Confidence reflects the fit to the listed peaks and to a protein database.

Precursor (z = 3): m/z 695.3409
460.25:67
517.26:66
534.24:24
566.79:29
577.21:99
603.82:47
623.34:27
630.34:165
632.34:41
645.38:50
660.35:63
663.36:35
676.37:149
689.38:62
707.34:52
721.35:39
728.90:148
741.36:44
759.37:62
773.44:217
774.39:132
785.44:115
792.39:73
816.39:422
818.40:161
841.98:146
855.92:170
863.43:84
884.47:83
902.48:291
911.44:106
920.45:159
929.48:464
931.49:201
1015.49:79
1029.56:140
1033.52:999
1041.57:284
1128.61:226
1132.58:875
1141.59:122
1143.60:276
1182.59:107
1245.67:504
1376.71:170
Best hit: LMEYGNMLVMEQENVKR [very strong, 99%]
Modifications: none | Calculated monoisotopic mass: 2082.9901 Da | Precursor mass error: +5.2 ppm | Share of listed intensity explained: 49% | Bond coverage: 10 of 16 | Measured neutral mass: 2083.001 Da | Order taken from the database: L1-M2, G5-N6, E13-R17
Assignments: 645.38 [y(5)] | 773.44 [y(6)] | 902.48 [y(7)] | 1033.52 [y(8)] | 517.26 [y(8)++] | 1132.58 [y(9)] | 566.79 [y(9)++] | 1245.67 [y(10)] | 623.34 [y(10)++] | 1376.71 [y(11)] | 774.39 [y(13)++] | 855.92 [y(14)++] | 920.45 [y(15)++] | 884.47 [y(7)-H2O] | 911.44 [y(15)-H2O++]

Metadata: The specimen is from Arabidopsis thaliana. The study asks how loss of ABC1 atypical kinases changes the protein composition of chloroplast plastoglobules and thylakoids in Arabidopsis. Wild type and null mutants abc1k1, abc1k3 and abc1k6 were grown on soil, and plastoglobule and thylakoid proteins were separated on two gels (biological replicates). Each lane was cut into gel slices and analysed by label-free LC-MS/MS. The sample: strain: Col-0; time: 2.5 weeks growth; medium: soil, 16 hour photoperiod. The digestion used trypsin. The mass spectrometer used for acquisition was Q Exactive.